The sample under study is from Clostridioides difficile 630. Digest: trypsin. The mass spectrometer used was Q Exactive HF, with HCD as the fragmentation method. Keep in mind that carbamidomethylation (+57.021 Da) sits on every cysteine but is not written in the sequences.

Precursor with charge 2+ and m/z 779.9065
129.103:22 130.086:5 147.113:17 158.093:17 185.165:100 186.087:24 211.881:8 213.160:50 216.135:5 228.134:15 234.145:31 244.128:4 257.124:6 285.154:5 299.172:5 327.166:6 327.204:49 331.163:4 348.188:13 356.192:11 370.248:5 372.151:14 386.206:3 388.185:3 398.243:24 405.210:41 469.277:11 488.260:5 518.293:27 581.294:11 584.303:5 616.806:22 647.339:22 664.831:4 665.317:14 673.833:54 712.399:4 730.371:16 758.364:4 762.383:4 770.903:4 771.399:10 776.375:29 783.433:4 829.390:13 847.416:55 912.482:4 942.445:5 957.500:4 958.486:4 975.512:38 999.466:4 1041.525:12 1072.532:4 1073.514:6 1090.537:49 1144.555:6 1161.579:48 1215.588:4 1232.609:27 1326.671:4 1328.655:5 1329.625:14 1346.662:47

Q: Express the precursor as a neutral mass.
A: The m/z less the proton mass (1.00728), all multiplied by 2, is 1557.798 Da.

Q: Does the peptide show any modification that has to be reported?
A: No modifications to list.

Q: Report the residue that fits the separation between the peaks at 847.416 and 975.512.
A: The difference is 128.096, which corresponds to lysine (K), residue mass 128.095.

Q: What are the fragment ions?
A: 129.10 (y1-H2O) | 130.09 (y1-NH3) | 147.11 (y1) | 158.09 (NA-CO internal) | 185.17 (a2) | 186.09 (NA internal) | 213.16 (b2) | 216.14 (y2-H2O) | 228.13 (IN internal) | 234.15 (y2) | 244.13 (DK internal) | 257.12 (NAA internal) | 285.15 (LGN internal) | 299.17 (INA internal) | 327.20 (b3) | 331.16 (y3-NH3) | 348.19 (y3) | 370.25 (a4) | 372.15 (NAAD internal) | 386.21 (AADK internal) | 388.19 (y4-NH3) | 398.24 (b4) | 405.21 (y4) | 469.28 (b5) | 488.26 (y9++) | 518.29 (y5) | 581.29 (y11++) | 584.30 (b6) | 616.81 (y12++) | 647.34 (y6) | 664.83 (y13-H2O++) | 665.32 (y13-NH3++) | 673.83 (y13++) | 712.40 (b7) | 730.37 (y14++) | 758.36 (y7-H2O) | 770.90 (parent-H2O++) | 771.40 (parent-NH3++) | 776.38 (y7) | 783.43 (b8) | 847.42 (y8) | 912.48 (b9) | 957.50 (y9-H2O) | 958.49 (y9-NH3) | 975.51 (y9) | 1041.53 (b10) | 1072.53 (y10-H2O) | 1073.51 (y10-NH3) | 1090.54 (y10) | 1144.56 (y11-NH3) | 1161.58 (y11) | 1215.59 (y12-NH3) | 1232.61 (y12) | 1328.66 (y13-H2O) | 1329.63 (y13-NH3) | 1346.66 (y13)

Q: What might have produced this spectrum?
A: VINAADKAEELGNSK - secure

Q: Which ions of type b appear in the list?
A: b2, b3, b4, b5, b6, b7, b8, b9 and b10.

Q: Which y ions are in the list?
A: y1, y2, y3, y4, y5, y6, y7, y8, y9, y10, y11, y12, y13 and y14.